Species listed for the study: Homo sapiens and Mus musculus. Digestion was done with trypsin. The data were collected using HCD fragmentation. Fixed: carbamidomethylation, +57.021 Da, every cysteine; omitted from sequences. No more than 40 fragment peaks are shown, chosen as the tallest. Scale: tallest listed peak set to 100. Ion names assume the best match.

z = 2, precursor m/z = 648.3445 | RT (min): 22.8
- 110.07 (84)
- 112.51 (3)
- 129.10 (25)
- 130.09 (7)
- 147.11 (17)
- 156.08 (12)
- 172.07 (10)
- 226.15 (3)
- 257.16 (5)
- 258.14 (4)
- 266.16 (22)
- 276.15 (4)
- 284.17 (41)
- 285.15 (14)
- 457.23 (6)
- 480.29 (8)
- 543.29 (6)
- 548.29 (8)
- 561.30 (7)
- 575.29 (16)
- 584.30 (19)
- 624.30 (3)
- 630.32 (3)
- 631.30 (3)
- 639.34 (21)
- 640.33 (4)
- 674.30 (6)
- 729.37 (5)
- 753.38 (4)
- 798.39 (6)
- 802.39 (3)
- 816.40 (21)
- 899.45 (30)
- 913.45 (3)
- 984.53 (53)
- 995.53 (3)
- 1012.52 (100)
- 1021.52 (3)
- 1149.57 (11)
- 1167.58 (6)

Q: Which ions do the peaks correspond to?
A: 147.11 is y1+ +K | 284.17 is y2+ +H | 480.29 is y4+ +PV | 995.53 is y8+ | 543.29 is b5+ | 729.37 is b6+ +W | 816.40 is b7+ +S | 913.45 is b8+ +P | 457.23 is b8++ | 1012.52 is b9+ +V | 1149.57 is b10+ +H | 575.29 is b10++ | 129.10 is y1-H2O+ | 130.09 is y1-NH3+ | 266.16 is y2-H2O+ | 798.39 is b7-H2O+ | 984.53 is a9+ | 639.34 is prec-H2O++ | 110.07 is imm H

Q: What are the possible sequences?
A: {"SGRLEWSPVHK": 0.99}

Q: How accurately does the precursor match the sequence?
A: The error is -2.9 ppm relative to the theoretical m/z of 648.3464.

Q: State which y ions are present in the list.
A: y1, y2, y4 and y8.